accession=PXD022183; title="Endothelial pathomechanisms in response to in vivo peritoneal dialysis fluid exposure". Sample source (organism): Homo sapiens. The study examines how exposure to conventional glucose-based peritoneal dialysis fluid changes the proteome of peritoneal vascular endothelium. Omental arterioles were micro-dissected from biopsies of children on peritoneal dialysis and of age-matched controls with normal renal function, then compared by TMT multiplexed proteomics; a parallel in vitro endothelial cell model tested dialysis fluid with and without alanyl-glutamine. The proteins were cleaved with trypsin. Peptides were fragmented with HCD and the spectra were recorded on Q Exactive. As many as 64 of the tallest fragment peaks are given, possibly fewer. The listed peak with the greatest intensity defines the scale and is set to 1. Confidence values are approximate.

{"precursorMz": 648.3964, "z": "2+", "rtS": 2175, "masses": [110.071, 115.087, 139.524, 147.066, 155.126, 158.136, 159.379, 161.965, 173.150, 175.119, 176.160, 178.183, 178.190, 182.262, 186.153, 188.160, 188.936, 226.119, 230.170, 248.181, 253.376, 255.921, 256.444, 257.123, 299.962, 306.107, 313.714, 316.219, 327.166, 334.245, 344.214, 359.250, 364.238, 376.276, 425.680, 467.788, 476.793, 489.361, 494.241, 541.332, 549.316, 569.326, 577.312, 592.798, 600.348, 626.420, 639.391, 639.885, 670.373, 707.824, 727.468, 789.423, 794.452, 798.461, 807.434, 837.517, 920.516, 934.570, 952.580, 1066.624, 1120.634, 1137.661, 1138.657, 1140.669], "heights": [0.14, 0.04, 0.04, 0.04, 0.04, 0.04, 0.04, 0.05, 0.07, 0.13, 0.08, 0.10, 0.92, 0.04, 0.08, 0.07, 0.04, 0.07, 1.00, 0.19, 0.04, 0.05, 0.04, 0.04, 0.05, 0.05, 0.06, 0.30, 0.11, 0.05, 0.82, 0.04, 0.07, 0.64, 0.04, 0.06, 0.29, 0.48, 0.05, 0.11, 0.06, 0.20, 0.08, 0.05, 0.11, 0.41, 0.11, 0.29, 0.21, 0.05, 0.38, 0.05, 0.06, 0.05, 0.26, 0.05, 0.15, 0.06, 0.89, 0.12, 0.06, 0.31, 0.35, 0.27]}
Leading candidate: [TMT6plex]-NPQTHLK[TMT6plex]
How sure: 95%
Modifications: a TMT 6/10/11-plex tag on the N-terminus and a TMT 6/10/11-plex tag on K7
Chemical formula: C52[13C]8H100N14[15N]2O15
Monoisotopic mass: 1294.7763 Da
Error: +1.5 ppm
Matched intensity: 65%
Observed mass: 1294.778 Da
Order not shown by the fragments: P2-Q3
Peak labels:
y1 376.276
y2 489.361
y3 626.420
y4 727.468
y4(2+) 364.238
y6 952.580
y6(2+) 476.793
b1 344.214
b3 569.326
b4 670.373
b5 807.434
b6 920.516
y1-17 359.250
y5-18 837.517
y6-18 934.570
y6-18(2+) 467.788
b5-18 789.423
a1 316.219
a3 541.332
parent-18(2+) 639.391
parent-17(2+) 639.885
internal PQ 226.119
internal PQT 327.166
internal PQTHL 577.312
imm. H 110.071
tag ion 230.170